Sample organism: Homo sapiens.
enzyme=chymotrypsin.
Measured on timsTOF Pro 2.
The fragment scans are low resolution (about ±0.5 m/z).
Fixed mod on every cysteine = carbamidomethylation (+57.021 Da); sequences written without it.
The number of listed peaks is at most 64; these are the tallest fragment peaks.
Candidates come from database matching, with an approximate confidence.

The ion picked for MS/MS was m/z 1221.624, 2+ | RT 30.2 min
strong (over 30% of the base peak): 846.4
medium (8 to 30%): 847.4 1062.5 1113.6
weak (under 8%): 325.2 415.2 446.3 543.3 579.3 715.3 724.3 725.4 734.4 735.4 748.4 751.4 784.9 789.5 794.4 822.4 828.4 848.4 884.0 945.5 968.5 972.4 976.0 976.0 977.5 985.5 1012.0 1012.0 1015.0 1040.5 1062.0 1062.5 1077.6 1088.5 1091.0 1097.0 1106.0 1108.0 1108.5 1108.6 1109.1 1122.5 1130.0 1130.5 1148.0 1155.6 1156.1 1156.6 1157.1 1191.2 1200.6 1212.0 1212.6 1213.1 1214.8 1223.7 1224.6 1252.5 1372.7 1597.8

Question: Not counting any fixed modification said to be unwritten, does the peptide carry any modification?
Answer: No, nothing to report.

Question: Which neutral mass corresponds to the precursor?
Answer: (m/z − 1.00728) × 2 = 2441.233 Da.

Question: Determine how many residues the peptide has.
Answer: Its length is 24 residues.

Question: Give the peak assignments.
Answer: y8 at 846.4, y9 at 945.5, y11 at 1113.6, y12 at 1200.6, b3 at 325.2, b7 at 751.4, b9 at 985.5, b11 at 1155.6, b21++ at 1062.5, y8-H2O at 828.4, b7-NH3 at 734.4, b9-NH3 at 968.5, b12-H2O at 1224.6, b7-NH3 13C at 735.4, y8 13C at 847.4

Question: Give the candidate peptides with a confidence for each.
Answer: LNPAQNLPHVASSPAVPQEATSTL
Reliability: probable

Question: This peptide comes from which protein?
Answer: Sickle tail protein homolog (KIAA1217, Q5T5P2), residues 904 to 927.